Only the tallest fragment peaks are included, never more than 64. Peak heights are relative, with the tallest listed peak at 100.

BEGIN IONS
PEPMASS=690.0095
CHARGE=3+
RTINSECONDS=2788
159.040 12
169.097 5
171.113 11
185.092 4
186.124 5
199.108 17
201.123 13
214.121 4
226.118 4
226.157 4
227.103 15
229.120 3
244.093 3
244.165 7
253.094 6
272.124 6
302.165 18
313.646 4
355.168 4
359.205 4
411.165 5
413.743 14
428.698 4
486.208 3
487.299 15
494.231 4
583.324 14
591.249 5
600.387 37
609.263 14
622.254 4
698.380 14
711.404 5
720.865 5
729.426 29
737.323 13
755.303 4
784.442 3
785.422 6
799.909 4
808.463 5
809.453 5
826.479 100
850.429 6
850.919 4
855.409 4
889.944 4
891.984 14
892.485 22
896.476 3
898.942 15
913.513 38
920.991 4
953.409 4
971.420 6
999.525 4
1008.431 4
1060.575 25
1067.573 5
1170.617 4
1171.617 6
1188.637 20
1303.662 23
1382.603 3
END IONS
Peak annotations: {"244.165": "y2 +PK", "487.299": "y4 +SR", "600.387": "y5 +L", "729.426": "y6 +E", "826.479": "y7 +P", "413.743": "y7++", "913.513": "y8 +S", "1060.575": "y9 +F", "1188.637": "y10 +Q", "1303.662": "y11 +D", "720.865": "y12++ +H", "799.909": "y14++ +GT", "850.429": "y15++ +T", "898.942": "y16++ +P", "159.040": "b1 +[Carbamyl]-D", "272.124": "b2 +L", "1008.431": "b9", "226.157": "y2-H2O", "808.463": "y7-H2O", "809.453": "y7-NH3", "896.476": "y8-NH3", "1170.617": "y10-H2O", "1171.617": "y10-NH3", "889.944": "y16-H2O++", "171.113": "PT-CO internal", "185.092": "SP internal", "199.108": "PT internal", "201.123": "LS internal", "227.103": "PE internal", "244.093": "DQ internal", "253.094": "HD internal", "411.165": "GTHD internal", "583.324": "PELSR internal", "609.263": "PTGTHD internal"}
Likeliest peptide: [Carbamyl]-DLPTGTHDQFSPELSRPK
Confidence: very likely
Mods: carbamylation on the N-terminus
Calculated monoisotopic mass: 2067.0021 Da
Mass error: +2.2 ppm
Share of listed intensity explained: 73%
Bonds covered: 14 of 17
Observed mass: 2067.007 Da

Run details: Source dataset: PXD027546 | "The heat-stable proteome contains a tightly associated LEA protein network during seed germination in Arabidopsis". Sample from Arabidopsis thaliana. The sample: strain: Col-0; genotype: wild type; extract: heat-stable protein fraction. Digested with trypsin. Precursors were fragmented using HCD; instrument: Q Exactive HF.